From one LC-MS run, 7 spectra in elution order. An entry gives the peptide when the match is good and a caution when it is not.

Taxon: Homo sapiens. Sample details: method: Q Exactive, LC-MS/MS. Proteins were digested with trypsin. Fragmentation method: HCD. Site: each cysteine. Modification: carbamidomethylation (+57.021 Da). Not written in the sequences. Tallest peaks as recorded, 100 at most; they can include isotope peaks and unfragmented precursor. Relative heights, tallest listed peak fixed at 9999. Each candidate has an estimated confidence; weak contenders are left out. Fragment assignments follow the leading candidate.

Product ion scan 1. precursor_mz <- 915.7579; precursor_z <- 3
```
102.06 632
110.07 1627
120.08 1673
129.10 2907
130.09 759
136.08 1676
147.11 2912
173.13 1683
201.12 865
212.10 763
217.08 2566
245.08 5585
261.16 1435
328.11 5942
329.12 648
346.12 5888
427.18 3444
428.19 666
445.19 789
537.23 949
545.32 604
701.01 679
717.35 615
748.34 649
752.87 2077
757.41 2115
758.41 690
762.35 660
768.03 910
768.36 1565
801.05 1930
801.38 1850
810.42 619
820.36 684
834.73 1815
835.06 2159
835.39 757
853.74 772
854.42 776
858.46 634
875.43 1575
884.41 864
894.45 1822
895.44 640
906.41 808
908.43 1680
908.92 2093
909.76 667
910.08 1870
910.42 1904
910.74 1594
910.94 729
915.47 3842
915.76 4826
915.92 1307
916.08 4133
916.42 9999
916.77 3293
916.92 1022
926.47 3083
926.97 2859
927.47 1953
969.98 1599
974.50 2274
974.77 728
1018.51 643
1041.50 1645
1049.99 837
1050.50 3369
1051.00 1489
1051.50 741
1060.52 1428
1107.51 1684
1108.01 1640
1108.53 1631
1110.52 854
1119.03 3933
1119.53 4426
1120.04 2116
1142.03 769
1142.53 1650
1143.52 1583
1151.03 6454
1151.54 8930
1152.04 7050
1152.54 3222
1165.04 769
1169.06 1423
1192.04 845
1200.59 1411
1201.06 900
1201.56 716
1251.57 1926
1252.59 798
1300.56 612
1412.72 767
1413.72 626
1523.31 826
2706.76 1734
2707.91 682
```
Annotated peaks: y1 147.11; y2 261.16; y4 537.23; y12(2+) 717.35; y13(2+) 752.87; y16(2+) 926.47; y17(2+) 969.98; y18(2+) 1049.99; y19(2+) 1107.51; y20(2+) 1151.03; y21(2+) 1200.59; b2 245.08; b3 346.12; b4 445.19; y1-18 129.10; y1-17 130.09; y18-17(2+) 1041.50; y20-64(2+) 1119.03; y20-18(2+) 1142.03; y20-17(2+) 1142.53; y21-17(2+) 1192.04; b3-18 328.11; b4-18 427.18; a2 217.08; precursor-18(3+) 909.76; precursor-17(3+) 910.08; internal-TV-28 173.13; internal-TV 201.12; immonium E 102.06; immonium H 110.07; b3-18 isotope 329.12; b4-18 isotope 428.19; precursor-17(3+) isotope 910.42; precursor-17(3+) 2nd isotope 910.74; y16(2+) isotope 926.97; y16(2+) 2nd isotope 927.47; y19(2+) isotope 1108.01; y20-64(2+) isotope 1119.53; y20(2+) isotope 1151.54; y20(2+) 2nd isotope 1152.04; y20(2+) 3rd isotope 1152.54
Putative peptide: DETVSDCSPHIANIGRLVEDM[+15.9949]ENK, probability 99%

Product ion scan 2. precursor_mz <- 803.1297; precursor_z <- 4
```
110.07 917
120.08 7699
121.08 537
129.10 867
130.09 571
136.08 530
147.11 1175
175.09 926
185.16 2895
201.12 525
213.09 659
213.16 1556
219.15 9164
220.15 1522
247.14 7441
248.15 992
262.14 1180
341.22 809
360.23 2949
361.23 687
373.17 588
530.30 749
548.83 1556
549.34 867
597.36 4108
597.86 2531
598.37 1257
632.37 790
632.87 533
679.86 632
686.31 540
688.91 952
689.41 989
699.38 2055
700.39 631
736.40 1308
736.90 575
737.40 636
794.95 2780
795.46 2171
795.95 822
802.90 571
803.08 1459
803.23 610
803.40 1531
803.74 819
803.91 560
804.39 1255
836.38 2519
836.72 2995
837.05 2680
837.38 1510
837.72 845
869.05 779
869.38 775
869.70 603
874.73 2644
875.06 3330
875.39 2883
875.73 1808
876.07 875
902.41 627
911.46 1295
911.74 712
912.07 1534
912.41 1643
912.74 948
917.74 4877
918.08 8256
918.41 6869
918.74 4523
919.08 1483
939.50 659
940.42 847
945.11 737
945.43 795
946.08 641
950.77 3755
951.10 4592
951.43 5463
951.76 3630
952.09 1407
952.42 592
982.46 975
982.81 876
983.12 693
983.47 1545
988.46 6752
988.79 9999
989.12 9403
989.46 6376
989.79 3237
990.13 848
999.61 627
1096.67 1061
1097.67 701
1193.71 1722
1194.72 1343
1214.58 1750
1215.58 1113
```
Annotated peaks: y1 147.11; y2 262.14; y6 686.31; y21(3+) 836.38; y22(3+) 874.73; y23(3+) 917.74; y24(3+) 950.77; y25(3+) 988.46; b2 247.14; b3 360.23; b25(3+) 983.47; y1-18 129.10; y1-17 130.09; y3-18 373.17; y10-17 1214.58; a2 219.15; internal-VL-28 185.16; internal-VT 201.12; internal-VL 213.16; immonium H 110.07; immonium F 120.08; immonium F isotope 121.08; a2 isotope 220.15; b2 isotope 248.15; b3 isotope 361.23; y21(3+) isotope 836.72; y21(3+) 2nd isotope 837.05; y21(3+) 3rd isotope 837.38; y22(3+) isotope 875.06; y22(3+) 2nd isotope 875.39; y22(3+) 3rd isotope 875.73; y23(3+) isotope 918.08; y23(3+) 2nd isotope 918.41; y23(3+) 3rd isotope 918.74; y24(3+) isotope 951.10; y24(3+) 2nd isotope 951.43; y24(3+) 3rd isotope 951.76; y25(3+) isotope 988.79; y25(3+) 2nd isotope 989.12; y25(3+) 3rd isotope 989.46; y10-17 isotope 1215.58
Putative peptide: FVLVEN[+0.9840]GGVTRWEECSNRFLETGHEDK, probability 75%; or FVLVENGGVTRWEECSN[+0.9840]RFLETGHEDK, probability 15%
Same sequence; the site is what is uncertain.

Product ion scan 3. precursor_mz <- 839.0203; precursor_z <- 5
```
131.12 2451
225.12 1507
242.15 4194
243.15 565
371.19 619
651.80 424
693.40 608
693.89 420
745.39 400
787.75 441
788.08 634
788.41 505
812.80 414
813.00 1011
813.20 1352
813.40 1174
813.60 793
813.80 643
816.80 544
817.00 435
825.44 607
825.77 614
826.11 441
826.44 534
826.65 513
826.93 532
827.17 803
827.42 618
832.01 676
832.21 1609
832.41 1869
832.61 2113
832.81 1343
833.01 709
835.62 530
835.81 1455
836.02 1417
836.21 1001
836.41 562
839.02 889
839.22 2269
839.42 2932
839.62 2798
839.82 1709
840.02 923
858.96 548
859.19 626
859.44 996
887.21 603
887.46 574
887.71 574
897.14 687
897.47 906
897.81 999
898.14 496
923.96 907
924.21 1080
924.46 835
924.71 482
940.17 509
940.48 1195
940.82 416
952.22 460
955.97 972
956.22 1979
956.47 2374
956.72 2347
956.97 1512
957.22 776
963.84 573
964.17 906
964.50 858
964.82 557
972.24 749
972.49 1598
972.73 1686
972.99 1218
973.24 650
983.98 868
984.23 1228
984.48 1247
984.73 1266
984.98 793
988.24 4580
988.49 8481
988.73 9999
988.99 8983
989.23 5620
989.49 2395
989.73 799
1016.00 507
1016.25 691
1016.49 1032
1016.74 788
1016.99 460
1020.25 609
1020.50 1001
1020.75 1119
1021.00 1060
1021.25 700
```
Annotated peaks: y12(2+) 693.40; y20(3+) 787.75; y21(3+) 825.44; y23(3+) 897.14; y25(3+) 963.84; b2 242.15; b3 371.19; b10(2+) 651.80; b2-17 225.12; precursor-17(5+) 835.62; precursor(5+) 839.02; b2 isotope 243.15; y12(2+) isotope 693.89; y20(3+) isotope 788.08; y20(3+) 2nd isotope 788.41; y21(3+) isotope 825.77; y21(3+) 2nd isotope 826.11; y21(3+) 3rd isotope 826.44; precursor-17(5+) isotope 835.81; precursor-17(5+) 2nd isotope 836.02; precursor-17(5+) 3rd isotope 836.21; precursor(5+) isotope 839.22; precursor(5+) 2nd isotope 839.42; precursor(5+) 3rd isotope 839.62; y23(3+) isotope 897.47; y23(3+) 2nd isotope 897.81; y23(3+) 3rd isotope 898.14
Putative peptide: LQEEM[+15.9949]LQREEAENTLQSFRQDVDNASLARLDLERK, probability 90%

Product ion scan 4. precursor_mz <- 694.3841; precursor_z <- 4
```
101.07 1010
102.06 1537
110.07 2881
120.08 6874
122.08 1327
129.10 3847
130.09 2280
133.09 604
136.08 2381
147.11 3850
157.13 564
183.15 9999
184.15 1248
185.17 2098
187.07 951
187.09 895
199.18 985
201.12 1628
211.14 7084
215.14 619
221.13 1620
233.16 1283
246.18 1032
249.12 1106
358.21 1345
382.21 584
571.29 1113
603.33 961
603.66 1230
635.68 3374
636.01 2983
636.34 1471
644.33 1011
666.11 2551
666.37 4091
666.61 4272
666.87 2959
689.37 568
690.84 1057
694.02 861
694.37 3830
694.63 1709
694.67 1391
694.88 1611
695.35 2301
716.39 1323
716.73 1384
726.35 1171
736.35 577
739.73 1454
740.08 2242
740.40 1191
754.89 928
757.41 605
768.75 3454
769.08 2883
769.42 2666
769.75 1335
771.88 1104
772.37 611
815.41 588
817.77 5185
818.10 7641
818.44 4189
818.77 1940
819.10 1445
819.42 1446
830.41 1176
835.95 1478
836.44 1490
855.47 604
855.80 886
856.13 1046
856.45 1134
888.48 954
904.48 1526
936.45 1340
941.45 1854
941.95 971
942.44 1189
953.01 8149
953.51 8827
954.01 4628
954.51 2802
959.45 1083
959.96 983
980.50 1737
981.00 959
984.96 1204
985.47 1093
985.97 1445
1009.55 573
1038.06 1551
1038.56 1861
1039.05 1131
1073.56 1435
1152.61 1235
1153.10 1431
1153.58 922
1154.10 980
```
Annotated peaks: y1 147.11; y2 246.18; y15(2+) 835.95; y16(2+) 904.48; y16(3+) 603.33; y17(2+) 953.01; y17(3+) 635.68; y18(2+) 1009.55; y19(2+) 1038.06; y20(2+) 1073.56; y21(3+) 739.73; y22(2+) 1152.61; y22(3+) 768.75; y23(3+) 817.77; y24(3+) 855.47; y25(4+) 666.11; b2 211.14; b8 757.41; y1-18 129.10; y1-17 130.09; a2 183.15; internal-PIF 358.21; immonium Q 101.07; immonium E 102.06; immonium H 110.07; immonium F 120.08; a2 isotope 184.15; y16(3+) isotope 603.66; y17(3+) isotope 636.01; y17(3+) 2nd isotope 636.34; y25(4+) isotope 666.37; y25(4+) 2nd isotope 666.61; y25(4+) 3rd isotope 666.87; y22(3+) isotope 769.08; y23(3+) isotope 818.10; y23(3+) 2nd isotope 818.44; y23(3+) 3rd isotope 818.77; y24(3+) isotope 855.80; y24(3+) 2nd isotope 856.13; y17(2+) isotope 953.51; y17(2+) 2nd isotope 954.01; y17(2+) 3rd isotope 954.51; y19(2+) isotope 1038.56
Putative peptide: IPIFSAAGLPHNEIAAQICRQAGLVK, probability 99%

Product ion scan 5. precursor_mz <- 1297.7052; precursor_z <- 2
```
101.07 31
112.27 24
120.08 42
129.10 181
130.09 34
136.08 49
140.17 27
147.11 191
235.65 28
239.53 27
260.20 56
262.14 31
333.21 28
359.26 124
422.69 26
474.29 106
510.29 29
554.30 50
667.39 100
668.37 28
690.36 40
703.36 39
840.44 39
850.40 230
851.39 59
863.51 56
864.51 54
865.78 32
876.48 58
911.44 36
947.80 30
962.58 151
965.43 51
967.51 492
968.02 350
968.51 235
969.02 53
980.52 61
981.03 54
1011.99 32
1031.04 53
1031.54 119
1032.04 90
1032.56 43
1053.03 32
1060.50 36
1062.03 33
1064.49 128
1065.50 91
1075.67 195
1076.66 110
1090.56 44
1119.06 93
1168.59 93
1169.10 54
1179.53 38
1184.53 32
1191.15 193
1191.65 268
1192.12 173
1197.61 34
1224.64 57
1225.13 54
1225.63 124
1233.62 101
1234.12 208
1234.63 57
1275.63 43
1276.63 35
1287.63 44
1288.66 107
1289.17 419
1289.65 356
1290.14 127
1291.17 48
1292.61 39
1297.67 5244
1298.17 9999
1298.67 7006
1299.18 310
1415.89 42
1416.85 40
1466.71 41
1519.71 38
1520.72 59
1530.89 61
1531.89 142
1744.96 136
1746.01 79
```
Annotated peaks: y1 147.11; y2 260.20; y3 359.26; y4 474.29; y6 690.36; y7 850.40; y8 965.43; y9 1064.49; y10 1179.53; y11 1292.61; y12(2+) 703.36; y14 1519.71; y22(2+) 1191.15; b5 554.30; b6 667.39; b8 863.51; b9 962.58; b10 1075.67; b14 1415.89; b15 1530.89; b23(2+) 1224.64; y1-18 129.10; y1-17 130.09; precursor-17(2+) 1289.17; b8 isotope 864.51; y9 isotope 1065.50; y22(2+) isotope 1191.65; y14 isotope 1520.72
Putative peptide: VNPSRLPVVIGGLLDVDCSEDVIK, probability 90%

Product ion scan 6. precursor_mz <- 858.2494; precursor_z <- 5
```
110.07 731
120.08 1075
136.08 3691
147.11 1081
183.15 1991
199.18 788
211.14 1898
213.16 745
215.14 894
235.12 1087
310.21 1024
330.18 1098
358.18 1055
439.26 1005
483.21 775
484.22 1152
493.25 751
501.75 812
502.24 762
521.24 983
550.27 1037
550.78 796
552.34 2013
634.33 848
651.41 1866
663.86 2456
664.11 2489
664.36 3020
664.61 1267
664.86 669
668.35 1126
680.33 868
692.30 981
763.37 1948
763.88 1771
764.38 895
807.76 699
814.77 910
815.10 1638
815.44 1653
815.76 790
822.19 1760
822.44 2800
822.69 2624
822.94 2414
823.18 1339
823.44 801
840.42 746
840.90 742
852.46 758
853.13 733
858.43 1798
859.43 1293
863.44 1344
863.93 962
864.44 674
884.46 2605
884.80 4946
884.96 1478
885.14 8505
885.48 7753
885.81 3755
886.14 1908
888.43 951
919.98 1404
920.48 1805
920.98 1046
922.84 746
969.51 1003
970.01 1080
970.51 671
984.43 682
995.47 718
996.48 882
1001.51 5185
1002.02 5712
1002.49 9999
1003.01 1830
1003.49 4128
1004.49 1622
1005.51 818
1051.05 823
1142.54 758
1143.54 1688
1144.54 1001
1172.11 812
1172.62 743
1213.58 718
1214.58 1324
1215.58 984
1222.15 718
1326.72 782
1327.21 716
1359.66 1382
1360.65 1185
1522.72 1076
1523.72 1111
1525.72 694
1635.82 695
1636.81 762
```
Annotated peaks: y1 147.11; y16(2+) 884.46; y18(2+) 1001.51; y19(2+) 1051.05; y21(2+) 1172.11; y22(3+) 814.77; y23(3+) 852.46; y24(2+) 1326.72; y24(3+) 884.80; b4 484.22; b8 888.43; b9 1002.49; b9(2+) 501.75; b10(2+) 550.27; b12 1359.66; b12(2+) 680.33; b13 1522.72; b14 1635.82; internal-PLV 310.21; internal-PPY 358.18; internal-PLVE 439.26; internal-PPYY 521.24; internal-PLVEL 552.34; internal-PPYYI 634.33; internal-PLVELV 651.41; immonium H 110.07; immonium Y 136.08; b10(2+) isotope 550.78; y22(3+) isotope 815.10; y22(3+) 2nd isotope 815.44; y16(2+) isotope 884.96; y24(3+) isotope 885.14; y24(3+) 2nd isotope 885.48; y24(3+) 3rd isotope 885.81; y18(2+) isotope 1002.02; b9 isotope 1003.49; b9 2nd isotope 1004.49; y21(2+) isotope 1172.62; y24(2+) isotope 1327.21; b13 isotope 1523.72; b14 isotope 1636.81
Putative peptide: [-17.0265]-QCIVAHPVNPPYYIPLVELVPHPETAPTTVDRTHALMK, probability 90%

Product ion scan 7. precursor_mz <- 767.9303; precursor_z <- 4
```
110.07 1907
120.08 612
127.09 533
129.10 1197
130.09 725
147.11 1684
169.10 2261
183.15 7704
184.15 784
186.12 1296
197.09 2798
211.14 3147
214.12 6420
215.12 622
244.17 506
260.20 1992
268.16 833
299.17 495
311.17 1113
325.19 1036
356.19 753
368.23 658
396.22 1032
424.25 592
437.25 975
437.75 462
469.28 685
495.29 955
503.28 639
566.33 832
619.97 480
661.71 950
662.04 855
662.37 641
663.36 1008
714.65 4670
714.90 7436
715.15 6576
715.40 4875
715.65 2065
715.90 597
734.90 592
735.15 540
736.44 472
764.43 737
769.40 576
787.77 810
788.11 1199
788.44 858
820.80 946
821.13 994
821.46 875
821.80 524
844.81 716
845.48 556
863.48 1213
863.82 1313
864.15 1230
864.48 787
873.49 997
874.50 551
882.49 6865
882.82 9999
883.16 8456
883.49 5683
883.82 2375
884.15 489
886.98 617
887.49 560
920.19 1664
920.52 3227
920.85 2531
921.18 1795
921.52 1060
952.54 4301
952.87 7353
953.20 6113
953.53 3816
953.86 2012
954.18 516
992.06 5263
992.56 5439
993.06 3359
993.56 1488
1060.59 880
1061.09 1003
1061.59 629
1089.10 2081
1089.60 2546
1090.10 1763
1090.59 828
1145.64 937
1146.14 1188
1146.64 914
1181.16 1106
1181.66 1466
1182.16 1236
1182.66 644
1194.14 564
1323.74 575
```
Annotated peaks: y1 147.11; y2 260.20; y4 503.28; y16(2+) 886.98; y18(2+) 992.06; y18(3+) 661.71; y19(2+) 1060.59; y20(2+) 1089.10; y21(2+) 1145.64; y22(2+) 1181.16; y22(3+) 787.77; y23(3+) 820.80; y25(3+) 863.48; y26(3+) 882.49; y27(3+) 920.19; y28(3+) 952.54; y28(4+) 714.65; b2 214.12; b3 311.17; b4 424.25; y1-18 129.10; y1-17 130.09; b2-17 197.09; a2 186.12; internal-PL-28 183.15; internal-PL 211.14; internal-PLG 268.16; internal-LGGA 299.17; internal-NPL 325.19; internal-PLGGAV 495.29; immonium H 110.07; internal-PL-28 isotope 184.15; b2 isotope 215.12; y18(3+) isotope 662.04; y18(3+) 2nd isotope 662.37; y28(4+) isotope 714.90; y28(4+) 2nd isotope 715.15; y28(4+) 3rd isotope 715.40; y22(3+) isotope 788.11; y22(3+) 2nd isotope 788.44; y23(3+) isotope 821.13; y23(3+) 2nd isotope 821.46; y23(3+) 3rd isotope 821.80; y25(3+) isotope 863.82; y25(3+) 2nd isotope 864.15; y25(3+) 3rd isotope 864.48; y26(3+) isotope 882.82; y26(3+) 2nd isotope 883.16; y26(3+) 3rd isotope 883.49; y16(2+) isotope 887.49; y27(3+) isotope 920.52; y27(3+) 2nd isotope 920.85; y27(3+) 3rd isotope 921.18; y28(3+) isotope 952.87; y28(3+) 2nd isotope 953.20; y28(3+) 3rd isotope 953.53; y18(2+) isotope 992.56; y18(2+) 2nd isotope 993.06; y18(2+) 3rd isotope 993.56; y19(2+) isotope 1061.09; y19(2+) 2nd isotope 1061.59; y20(2+) isotope 1089.60; y20(2+) 2nd isotope 1090.10; y20(2+) 3rd isotope 1090.59; y21(2+) isotope 1146.14; y21(2+) 2nd isotope 1146.64; y22(2+) isotope 1181.66; y22(2+) 2nd isotope 1182.16; y22(2+) 3rd isotope 1182.66
Putative peptide: VNPLGGAVALGHPLGCTGARQVITLLNELK, probability 99%